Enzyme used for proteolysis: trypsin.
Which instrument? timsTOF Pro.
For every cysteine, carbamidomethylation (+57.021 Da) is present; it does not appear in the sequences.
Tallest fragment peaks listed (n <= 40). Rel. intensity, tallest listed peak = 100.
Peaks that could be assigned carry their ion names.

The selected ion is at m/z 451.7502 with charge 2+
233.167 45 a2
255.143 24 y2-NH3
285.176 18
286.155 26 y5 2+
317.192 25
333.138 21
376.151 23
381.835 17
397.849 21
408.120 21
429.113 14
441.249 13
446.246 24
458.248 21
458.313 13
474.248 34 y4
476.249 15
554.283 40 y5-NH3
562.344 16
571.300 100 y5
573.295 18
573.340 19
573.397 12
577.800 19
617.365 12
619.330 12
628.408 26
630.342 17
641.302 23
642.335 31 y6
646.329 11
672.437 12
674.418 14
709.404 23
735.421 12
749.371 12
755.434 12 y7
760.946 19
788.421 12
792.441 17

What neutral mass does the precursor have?
The m/z less the proton mass (1.00728), all multiplied by 2, is 901.486 Da.

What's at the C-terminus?
Arginine, R.

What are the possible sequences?
1) FLAPAMPR [99%]

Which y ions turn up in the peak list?
y4, y5, y6 and y7.